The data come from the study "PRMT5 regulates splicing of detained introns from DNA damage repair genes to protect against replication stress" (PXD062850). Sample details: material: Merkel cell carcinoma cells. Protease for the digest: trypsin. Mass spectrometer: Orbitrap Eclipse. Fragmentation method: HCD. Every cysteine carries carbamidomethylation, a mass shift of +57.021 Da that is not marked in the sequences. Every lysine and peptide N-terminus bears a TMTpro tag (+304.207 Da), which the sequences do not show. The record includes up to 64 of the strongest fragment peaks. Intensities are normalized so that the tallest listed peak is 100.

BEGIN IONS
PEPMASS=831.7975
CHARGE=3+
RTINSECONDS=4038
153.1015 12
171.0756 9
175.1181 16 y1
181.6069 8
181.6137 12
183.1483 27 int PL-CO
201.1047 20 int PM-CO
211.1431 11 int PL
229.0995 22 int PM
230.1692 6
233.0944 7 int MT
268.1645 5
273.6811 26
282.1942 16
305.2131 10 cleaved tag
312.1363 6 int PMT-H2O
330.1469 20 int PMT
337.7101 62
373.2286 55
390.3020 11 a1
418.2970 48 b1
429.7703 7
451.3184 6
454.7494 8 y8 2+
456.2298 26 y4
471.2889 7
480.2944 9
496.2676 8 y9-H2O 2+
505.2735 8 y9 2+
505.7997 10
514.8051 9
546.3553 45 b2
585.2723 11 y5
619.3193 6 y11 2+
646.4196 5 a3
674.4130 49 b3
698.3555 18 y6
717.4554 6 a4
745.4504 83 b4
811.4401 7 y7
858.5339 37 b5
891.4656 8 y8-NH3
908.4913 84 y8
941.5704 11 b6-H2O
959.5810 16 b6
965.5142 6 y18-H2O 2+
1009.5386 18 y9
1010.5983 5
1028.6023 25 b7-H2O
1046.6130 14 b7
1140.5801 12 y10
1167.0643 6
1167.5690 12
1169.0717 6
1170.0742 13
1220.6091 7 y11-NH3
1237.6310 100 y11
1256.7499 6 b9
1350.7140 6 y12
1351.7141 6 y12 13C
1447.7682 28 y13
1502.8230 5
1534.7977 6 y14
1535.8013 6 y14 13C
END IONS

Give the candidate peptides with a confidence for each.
{"IQQALTSPLPMTPILEGSHR": 0.99}